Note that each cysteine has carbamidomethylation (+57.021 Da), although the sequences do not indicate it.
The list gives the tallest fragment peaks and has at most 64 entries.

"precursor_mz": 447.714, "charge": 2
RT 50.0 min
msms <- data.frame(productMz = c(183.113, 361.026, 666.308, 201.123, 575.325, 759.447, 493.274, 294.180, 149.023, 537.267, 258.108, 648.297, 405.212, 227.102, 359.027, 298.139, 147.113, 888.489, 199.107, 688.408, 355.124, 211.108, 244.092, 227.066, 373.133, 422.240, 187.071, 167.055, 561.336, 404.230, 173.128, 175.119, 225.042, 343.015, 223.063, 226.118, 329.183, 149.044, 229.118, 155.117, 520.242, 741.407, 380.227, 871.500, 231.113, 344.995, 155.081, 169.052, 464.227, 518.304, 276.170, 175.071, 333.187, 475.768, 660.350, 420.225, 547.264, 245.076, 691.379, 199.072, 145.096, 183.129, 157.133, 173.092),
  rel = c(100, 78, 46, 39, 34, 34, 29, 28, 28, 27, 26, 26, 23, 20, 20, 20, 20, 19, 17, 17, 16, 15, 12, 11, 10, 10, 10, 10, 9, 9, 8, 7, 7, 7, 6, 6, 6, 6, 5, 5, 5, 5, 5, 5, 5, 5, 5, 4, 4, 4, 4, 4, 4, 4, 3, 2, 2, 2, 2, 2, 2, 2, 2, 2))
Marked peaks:
mz,ion
147.113,y1 +K
294.180,y2 +F
422.240,y3 +Q
537.267,y4 +D
666.308,y5 +E
229.118,b2 +EV
276.170,y2-H2O
404.230,y3-H2O
405.212,y3-NH3
520.242,y4-NH3
648.297,y5-H2O
211.108,b2-H2O
201.123,a2
355.124,internal EDQ-H2O
373.133,internal EDQ
Assignment: EVEDQFK
Conf.: 0.99
Mods: none
Elemental formula: C39H59N9O15
Calculated mass: 893.4131 Da
Share of listed intensity explained: 31%
Cleavages seen: 5 of 6
Taxon: Bdellovibrio bacteriovorus
Precursor neutral mass: 893.413 Da
Residues whose order the peaks leave open: E1-V2

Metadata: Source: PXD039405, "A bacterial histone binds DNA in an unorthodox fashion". The sample: organism: Bdellovibrio bacteriovorus; material: cells; extract: whole cell extract; method: Q Exactive, HCD, 120 min gradient. The sample was digested using trypsin. Peptide fragmentation: HCD.